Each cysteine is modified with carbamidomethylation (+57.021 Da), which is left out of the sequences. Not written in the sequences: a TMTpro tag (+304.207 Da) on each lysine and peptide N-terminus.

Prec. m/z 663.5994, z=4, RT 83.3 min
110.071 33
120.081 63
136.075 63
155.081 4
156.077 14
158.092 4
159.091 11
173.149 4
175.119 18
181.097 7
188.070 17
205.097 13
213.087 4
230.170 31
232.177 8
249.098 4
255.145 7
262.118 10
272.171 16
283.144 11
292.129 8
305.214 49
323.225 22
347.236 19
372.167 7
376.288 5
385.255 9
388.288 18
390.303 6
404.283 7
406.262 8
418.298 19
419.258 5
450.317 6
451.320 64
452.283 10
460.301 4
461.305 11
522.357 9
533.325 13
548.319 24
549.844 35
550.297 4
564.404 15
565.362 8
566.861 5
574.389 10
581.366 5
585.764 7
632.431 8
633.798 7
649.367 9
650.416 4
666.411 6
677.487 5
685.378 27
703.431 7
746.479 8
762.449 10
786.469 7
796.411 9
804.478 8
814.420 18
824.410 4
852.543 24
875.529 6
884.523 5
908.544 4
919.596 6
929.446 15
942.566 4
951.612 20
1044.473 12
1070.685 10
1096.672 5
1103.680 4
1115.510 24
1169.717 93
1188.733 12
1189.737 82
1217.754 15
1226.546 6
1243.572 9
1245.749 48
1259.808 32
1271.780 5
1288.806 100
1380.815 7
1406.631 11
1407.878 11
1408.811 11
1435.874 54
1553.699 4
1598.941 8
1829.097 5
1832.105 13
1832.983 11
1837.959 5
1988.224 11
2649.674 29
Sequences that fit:
#1 KDVFFYQADDEHYIPR (0.99)
Modifications: only the fixed ones; Precursor error: +0.3 ppm; Intensity explained: 36%; Bonds covered: 14 of 15; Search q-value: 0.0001; Order taken from the database: K1-D2
Assignments: {"110.071": "Imm-H", "120.081": "Imm-F", "136.075": "Imm-Y", "158.092": "y1-NH3", "175.119": "y1", "255.145": "y2-NH3", "272.171": "y2", "305.214": "whole tag", "385.255": "y3", "548.319": "y4", "549.844": "b4 2+", "685.378": "y5", "796.411": "y6-H2O", "814.420": "y6", "852.543": "b2", "929.446": "y7", "951.612": "b3", "1044.473": "y8", "1115.510": "y9", "1217.754": "a5", "1226.546": "y10-NH3", "1243.572": "y10", "1245.749": "b5", "1380.815": "a6", "1406.631": "y11", "1408.811": "b6", "1553.699": "y12", "1837.959": "b10"}
Probable second peptide in the scan: GVLETFSGTETNK/3 at m/z 664.37, with y1 451.320, b2 461.305, y2 565.362, b3 574.389, y3 666.411, b4 703.431, b5 804.478

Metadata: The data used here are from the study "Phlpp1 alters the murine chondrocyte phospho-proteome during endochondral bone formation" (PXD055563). Organism: Mus musculus. Recorded for this sample: material: chondrocytes; extract: total protein (unenriched); fraction: 07. The protease used was trypsin. Which instrument? Orbitrap Fusion Lumos.